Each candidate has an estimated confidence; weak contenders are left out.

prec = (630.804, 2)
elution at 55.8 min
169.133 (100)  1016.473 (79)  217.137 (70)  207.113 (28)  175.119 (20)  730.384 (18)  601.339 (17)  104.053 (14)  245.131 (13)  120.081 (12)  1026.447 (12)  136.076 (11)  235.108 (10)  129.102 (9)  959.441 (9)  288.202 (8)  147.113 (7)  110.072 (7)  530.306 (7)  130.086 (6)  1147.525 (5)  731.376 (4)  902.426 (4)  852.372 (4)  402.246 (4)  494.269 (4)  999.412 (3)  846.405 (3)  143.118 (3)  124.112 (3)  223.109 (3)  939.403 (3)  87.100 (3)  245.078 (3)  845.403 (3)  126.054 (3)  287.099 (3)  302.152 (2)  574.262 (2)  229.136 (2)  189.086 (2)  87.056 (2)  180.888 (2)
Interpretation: LMGGGDEAQNIR
Confidence: very high
Mods: none; Theoretical neutral mass: 1259.5928 Da; Share of listed intensity explained: 54%; Neutral mass: 1259.593 Da
Annotated peaks: [(87.06, "imm(N)"), (104.05, "imm(M)"), (175.12, "y1"), (217.14, "a2"), (245.08, "int DE"), (245.13, "b2"), (287.10, "int GGGD"), (288.20, "y2"), (302.15, "b3"), (402.25, "y3"), (530.31, "y4"), (574.26, "y11++"), (601.34, "y5"), (730.38, "y6"), (845.40, "y7"), (902.43, "y8"), (959.44, "y9"), (1016.47, "y10"), (1147.53, "y11")]

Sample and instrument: The material is from Glycine max. The sample: material: leaf; setting: growth chamber, vermiculite; time: 28 days after planting. The digesting enzyme was trypsin. Instrument = Q Exactive HF.